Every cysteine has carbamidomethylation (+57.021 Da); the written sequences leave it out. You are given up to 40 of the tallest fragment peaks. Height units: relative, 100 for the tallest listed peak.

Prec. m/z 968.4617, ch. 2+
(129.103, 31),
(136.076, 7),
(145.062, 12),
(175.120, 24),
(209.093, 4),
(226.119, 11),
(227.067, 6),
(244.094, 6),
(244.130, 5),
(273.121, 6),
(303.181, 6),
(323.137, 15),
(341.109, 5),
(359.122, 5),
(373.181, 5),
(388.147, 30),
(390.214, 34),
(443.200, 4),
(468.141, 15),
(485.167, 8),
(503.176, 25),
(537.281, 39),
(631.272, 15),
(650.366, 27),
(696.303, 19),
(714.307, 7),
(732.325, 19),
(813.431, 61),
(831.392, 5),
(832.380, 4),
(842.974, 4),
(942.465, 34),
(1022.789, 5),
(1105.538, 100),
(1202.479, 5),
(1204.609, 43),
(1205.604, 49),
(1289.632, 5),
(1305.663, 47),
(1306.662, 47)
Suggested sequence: SGQDDKTVYEYLFSQR
Certainty: near certain, 99%
Competing matches: n/a
Mods: none; Precursor error: +4.0 ppm; Share of listed intensity explained: 83%; Backbone bonds with an ion: 14 of 15; Protein: Growth/differentiation factor 5 (GDF5, P43026); Organism: Homo sapiens; Observed mass: 1934.909 Da
Peak identities:
(129.103, 31) unassigned,
(136.076, 7) imm Y,
(145.062, 12) b2,
(175.120, 24) y1,
(209.093, 4) unassigned,
(226.119, 11) unassigned,
(227.067, 6) unassigned,
(244.094, 6) QD internal,
(244.130, 5) DK internal,
(273.121, 6) b3,
(303.181, 6) y2,
(323.137, 15) unassigned,
(341.109, 5) unassigned,
(359.122, 5) QDD internal,
(373.181, 5) y3-NH3,
(388.147, 30) b4,
(390.214, 34) y3,
(443.200, 4) unassigned,
(468.141, 15) unassigned,
(485.167, 8) b5-H2O,
(503.176, 25) b5,
(537.281, 39) y4,
(631.272, 15) b6,
(650.366, 27) y5,
(696.303, 19) unassigned,
(714.307, 7) b7-H2O,
(732.325, 19) b7,
(813.431, 61) y6,
(831.392, 5) b8,
(832.380, 4) unassigned,
(842.974, 4) unassigned,
(942.465, 34) y7,
(1022.789, 5) unassigned,
(1105.538, 100) y8,
(1202.479, 5) unassigned,
(1204.609, 43) y9,
(1205.604, 49) y9 M+1,
(1289.632, 5) unassigned,
(1305.663, 47) y10,
(1306.662, 47) y10 M+1

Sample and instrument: Species sampled: Homo sapiens. Proteins were proteolysed with trypsin. Frag. method: HCD.